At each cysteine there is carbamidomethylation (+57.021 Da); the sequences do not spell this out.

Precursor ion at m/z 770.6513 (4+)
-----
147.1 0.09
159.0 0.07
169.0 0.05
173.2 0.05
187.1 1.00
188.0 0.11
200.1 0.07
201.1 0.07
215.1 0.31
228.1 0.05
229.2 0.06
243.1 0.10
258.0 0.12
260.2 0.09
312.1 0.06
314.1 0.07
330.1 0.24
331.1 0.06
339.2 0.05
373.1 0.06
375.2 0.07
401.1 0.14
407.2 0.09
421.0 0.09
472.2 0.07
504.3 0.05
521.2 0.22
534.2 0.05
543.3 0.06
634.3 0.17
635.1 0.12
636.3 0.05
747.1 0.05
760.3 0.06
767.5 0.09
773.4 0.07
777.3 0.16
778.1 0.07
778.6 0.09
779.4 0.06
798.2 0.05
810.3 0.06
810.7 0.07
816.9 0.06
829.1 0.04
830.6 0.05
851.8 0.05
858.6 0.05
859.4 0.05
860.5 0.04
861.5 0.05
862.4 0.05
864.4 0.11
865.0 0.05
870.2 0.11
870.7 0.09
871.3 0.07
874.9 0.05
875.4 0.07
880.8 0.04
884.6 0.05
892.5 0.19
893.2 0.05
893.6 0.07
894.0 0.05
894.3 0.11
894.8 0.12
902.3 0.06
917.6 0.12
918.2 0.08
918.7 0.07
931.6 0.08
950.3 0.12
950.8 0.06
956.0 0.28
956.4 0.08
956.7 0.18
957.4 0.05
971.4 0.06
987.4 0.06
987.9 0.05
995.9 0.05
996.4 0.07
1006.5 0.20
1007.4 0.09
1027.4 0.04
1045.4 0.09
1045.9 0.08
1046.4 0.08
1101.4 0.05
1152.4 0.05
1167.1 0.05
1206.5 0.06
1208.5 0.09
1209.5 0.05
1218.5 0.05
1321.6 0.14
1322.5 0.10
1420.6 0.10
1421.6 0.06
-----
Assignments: {"y1": 147.1, "y2": 260.2, "y3": 407.2, "y4": 521.2, "y5": 634.3, "y6": 777.3, "y7": 892.5, "y8": 1006.5, "y10": 1206.5, "y11": 1321.6, "y12": 1420.6, "y15++": 874.9, "y16++": 931.6, "y17++": 995.9, "y18++": 1045.4, "y22+++": 870.2, "y24+++": 917.6, "y25+++": 956.0, "b2": 215.1, "b3": 330.1, "b4": 401.1, "b5": 472.2, "b8": 862.4, "b11": 1218.5, "y2-NH3": 243.1, "b3-H2O": 312.1, "a2": 187.1, "a4": 373.1, "y6 iso1": 778.1, "y8 iso1": 1007.4, "y11 iso1": 1322.5, "y12 iso1": 1421.6}
Best match: DVDAAYLNKVELEAKVDSLNDE(+14.02)INFLK
Confidence: fairly high, 85%
Precursor error: -0.0 ppm
Bond coverage: 20 of 26
Source protein: Keratin, type II cytoskeletal 4 (KRT4, P19013)
Organism: Homo sapiens
Precursor neutral mass: 3078.576 Da
Order not shown by the fragments: D1-V2, Y6-N8, E13-K15, S18-L19

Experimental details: Taxonomy: Homo sapiens. Pilot clinical proteomics study testing whether proteins measured in residual ThinPrep cervical cytology samples (notably MCM3 and EVPL) can discriminate women with no lesion (NILM), ASC-US and low-grade lesion or worse (≥LSIL). These runs are the label-free DDA shotgun analyses of individual patient ThinPrep samples, measured in monthly batches on two Orbitrap instruments; targeted PRM was used for quantification. Conditions of this sample: material: cervical cytology cells (ThinPrep liquid-based sample); method: Orbitrap Fusion Lumos, DDA. Protease used: trypsin. Fragment masses are of low resolution, good to about 0.5 m/z.